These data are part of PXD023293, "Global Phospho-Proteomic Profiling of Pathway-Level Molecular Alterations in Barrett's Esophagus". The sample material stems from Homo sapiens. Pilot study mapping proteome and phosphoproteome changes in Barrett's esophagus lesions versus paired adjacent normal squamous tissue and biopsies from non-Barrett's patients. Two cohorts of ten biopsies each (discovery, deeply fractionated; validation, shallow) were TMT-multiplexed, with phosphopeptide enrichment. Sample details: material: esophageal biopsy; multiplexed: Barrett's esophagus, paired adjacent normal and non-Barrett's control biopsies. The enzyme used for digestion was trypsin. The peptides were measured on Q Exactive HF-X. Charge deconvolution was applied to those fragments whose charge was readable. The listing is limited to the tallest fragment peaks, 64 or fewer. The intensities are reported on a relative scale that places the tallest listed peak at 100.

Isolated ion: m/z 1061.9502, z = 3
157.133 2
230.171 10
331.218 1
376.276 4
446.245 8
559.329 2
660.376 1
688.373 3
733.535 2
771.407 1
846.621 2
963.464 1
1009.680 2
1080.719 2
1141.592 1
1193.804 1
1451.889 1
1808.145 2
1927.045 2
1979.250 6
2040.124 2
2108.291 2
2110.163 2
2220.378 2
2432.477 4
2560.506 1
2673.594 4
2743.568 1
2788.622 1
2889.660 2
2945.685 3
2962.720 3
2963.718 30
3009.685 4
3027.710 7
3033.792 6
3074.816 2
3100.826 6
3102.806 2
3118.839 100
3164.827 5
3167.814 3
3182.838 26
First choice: [+229.1629]-TDLEM[+15.9949]QIEGLK[+229.1629]EELAYLK[+229.1629]K[+229.1629] (confidence 90%)
Modifications: a TMT 6/10/11-plex tag on the N-terminus, oxidation on M5, a TMT 6/10/11-plex tag on K11, a TMT 6/10/11-plex tag on K18 and a TMT 6/10/11-plex tag on K19
Elemental formula: C132[13C]16H247N27[15N]4O42S
Share of listed intensity explained: 21%
Backbone bonds with an ion: 14 of 18
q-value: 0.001
Protein match: Keratin, type I cytoskeletal 19 (KRT19, P08727)
Protein positions: 198-216
Precursor neutral mass: 3182.829 Da
Order taken from the database: M5-Q6, G9-K11
Labelled peaks:
157.133 2 none
230.171 10 intact tag
331.218 1 b1
376.276 4 y1
446.245 8 b2
559.329 2 b3
660.376 1 a4
688.373 3 b4
733.535 2 y2
771.407 1 b5-CH4SO
846.621 2 y3
963.464 1 b6
1009.680 2 y4
1080.719 2 y5
1141.592 1 b8-CH4SO
1193.804 1 y6
1451.889 1 y8
1808.145 2 none
1927.045 2 b13-CH4SO
1979.250 6 y11
2040.124 2 b14-CH4SO
2108.291 2 y12
2110.163 2 none
2220.378 2 none
2432.477 4 y15-CH4SO
2560.506 1 none
2673.594 4 none
2743.568 1 none
2788.622 1 none
2889.660 2 none
2945.685 3 none
2962.720 3 none
2963.718 30 none
3009.685 4 none
3027.710 7 none
3033.792 6 none
3074.816 2 none
3100.826 6 none
3102.806 2 none
3118.839 100 none
3164.827 5 none
3167.814 3 none
3182.838 26 none